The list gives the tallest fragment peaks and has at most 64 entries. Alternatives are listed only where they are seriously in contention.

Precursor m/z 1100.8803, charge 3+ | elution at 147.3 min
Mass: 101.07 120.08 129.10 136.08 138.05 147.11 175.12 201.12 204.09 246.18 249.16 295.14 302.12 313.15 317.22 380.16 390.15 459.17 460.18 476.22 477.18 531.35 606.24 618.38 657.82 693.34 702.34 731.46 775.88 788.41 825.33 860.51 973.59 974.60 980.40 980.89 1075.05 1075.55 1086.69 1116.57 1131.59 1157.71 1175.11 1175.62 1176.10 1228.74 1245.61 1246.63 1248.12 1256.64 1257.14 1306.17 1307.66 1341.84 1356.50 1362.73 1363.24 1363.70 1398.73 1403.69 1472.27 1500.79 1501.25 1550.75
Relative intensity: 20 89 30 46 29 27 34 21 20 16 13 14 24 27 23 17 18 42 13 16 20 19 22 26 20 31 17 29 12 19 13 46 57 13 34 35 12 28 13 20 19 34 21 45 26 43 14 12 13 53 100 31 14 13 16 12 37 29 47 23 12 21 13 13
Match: C(+39.99)VFSFNSNC(+57.02)QEKPSQYIAAILELSTLAVK, moderate, 70%
Neutral mass: 3299.619 Da
Fragment assignments:
- 120.08: imm. F
- 973.59: y9
- 136.08: imm. Y
- 860.51: y8
- 1228.74: y12
- 459.17: b4-H2O
- 1157.71: y11
- 980.40: b16++
- 129.10: y1-H2O
- 731.46: y7
- 147.11: y1
- 313.15: int(PSQ)
- 618.38: y6
- 317.22: y3
- 606.24: b5-H2O
- 477.18: b4
- 101.07: imm. Q
- 531.35: y5
- 390.15: b3
- 476.22: int(PSQY)
- 1356.50: b11
- 246.18: y2
- 295.14: int(PSQ-H2O)
- 825.33: b7
- 1341.84: y13
- 1086.69: y10

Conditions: Sampled organism(s): Mus musculus. Recorded for this sample: genotype: wild type; material: intestine; extract: integral membrane fraction (carbonate-extracted); time: adult. Proteins were subjected to digestion with trypsin.